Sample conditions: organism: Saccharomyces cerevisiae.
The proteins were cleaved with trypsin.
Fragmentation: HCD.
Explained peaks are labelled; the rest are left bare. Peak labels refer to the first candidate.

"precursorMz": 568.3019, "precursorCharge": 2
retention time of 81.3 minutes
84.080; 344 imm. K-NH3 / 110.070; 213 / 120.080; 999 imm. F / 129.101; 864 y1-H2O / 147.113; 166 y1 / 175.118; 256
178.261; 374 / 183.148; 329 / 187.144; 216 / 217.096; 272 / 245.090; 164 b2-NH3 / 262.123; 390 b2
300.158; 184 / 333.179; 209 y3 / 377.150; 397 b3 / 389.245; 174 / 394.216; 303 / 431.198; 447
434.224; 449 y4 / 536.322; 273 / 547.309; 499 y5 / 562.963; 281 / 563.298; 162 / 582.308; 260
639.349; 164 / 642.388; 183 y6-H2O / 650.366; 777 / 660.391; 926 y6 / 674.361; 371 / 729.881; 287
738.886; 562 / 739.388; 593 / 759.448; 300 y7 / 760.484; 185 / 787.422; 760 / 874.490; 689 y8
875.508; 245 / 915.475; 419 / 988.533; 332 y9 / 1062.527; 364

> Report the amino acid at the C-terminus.
K (lysine).

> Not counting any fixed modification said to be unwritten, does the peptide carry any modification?
Yes, the peptide carries deamidation on N3.

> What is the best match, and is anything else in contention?
FNN[Deamidated]VLLTADK [0.99]